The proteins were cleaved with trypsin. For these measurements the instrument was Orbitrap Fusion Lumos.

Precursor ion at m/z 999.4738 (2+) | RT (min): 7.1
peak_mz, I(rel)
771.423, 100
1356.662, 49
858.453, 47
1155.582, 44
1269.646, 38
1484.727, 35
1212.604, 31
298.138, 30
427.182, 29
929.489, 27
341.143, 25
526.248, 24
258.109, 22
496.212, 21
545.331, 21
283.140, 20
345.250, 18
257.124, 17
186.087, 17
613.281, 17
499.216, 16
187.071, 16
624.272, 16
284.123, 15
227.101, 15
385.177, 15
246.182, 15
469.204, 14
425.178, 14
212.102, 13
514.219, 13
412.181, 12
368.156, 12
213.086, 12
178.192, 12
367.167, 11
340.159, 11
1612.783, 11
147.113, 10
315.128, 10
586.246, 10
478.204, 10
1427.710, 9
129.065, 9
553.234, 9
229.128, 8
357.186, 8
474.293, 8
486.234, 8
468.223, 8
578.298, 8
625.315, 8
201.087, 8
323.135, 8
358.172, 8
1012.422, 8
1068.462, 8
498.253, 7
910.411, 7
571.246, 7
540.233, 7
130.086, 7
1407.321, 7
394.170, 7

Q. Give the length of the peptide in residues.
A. It contains 23 residues.

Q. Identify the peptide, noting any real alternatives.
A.
#1 GEAGAGAGASGGPEASPEAEVVK - 0.99

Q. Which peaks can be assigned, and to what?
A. 129.065 is int AG, 130.086 is y1-17, 147.113 is y1, 186.087 is int GAG, 187.071 is b2, 201.087 is int EA, 212.102 is int GGP, 227.101 is int PE, 246.182 is y2, 257.124 is int AGAG, 258.109 is b3, 284.123 is int GPE, 298.138 is int PEA, 315.128 is b4, 341.143 is int GGPE, 345.250 is y3, 368.156 is b5-18, 425.178 is b6-18, 427.182 is int PEAE, 474.293 is y4, 486.234 is a7, 496.212 is b7-18, 514.219 is b7, 526.248 is int PEAEV, 545.331 is y5, 553.234 is b8-18, 571.246 is b8, 578.298 is y11^2, 624.272 is b9-18, 625.315 is int PEAEVV, 771.423 is y7, 858.453 is y8, 929.489 is y9, 1155.582 is y11, 1212.604 is y12, 1269.646 is y13, 1356.662 is y14, 1427.710 is y15, 1484.727 is y16, 1612.783 is y18

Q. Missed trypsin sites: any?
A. None.

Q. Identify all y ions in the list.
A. y1, y2, y3, y4, y5, y7, y8, y9, y11, y12, y13, y14, y15, y16 and y18.